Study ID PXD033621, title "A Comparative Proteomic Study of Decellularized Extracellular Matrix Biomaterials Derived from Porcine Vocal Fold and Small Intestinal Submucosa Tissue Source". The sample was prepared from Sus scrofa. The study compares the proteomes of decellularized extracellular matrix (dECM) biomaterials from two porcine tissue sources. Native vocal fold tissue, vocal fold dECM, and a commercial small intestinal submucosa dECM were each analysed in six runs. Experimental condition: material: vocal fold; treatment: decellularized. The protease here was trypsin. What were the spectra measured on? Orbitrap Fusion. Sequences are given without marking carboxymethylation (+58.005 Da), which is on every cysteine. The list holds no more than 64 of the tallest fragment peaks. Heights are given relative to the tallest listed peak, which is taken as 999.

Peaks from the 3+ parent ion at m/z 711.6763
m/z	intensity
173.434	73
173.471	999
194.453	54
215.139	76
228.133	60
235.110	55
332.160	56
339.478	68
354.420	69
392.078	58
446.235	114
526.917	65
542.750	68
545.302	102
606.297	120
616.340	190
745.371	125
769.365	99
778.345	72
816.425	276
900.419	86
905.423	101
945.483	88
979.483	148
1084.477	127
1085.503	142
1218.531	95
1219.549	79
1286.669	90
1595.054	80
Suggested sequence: LASCLQAQTEDVAEAVEAAR (0.90)
Modifications: only the fixed ones | Elemental formula: C87H145N25O35S | Calculated monoisotopic mass: 2132.0056 Da | Mass error: +0.7 ppm | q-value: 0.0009 | Observed mass: 2132.007 Da | Order taken from the database: L1-D11, A13-E14, E17-R20
Labelled peaks: y4 446.235, y5 +V 545.302, y6 +A 616.340, y8 +AE 816.425, b11 1218.531, b10-H2O 1085.503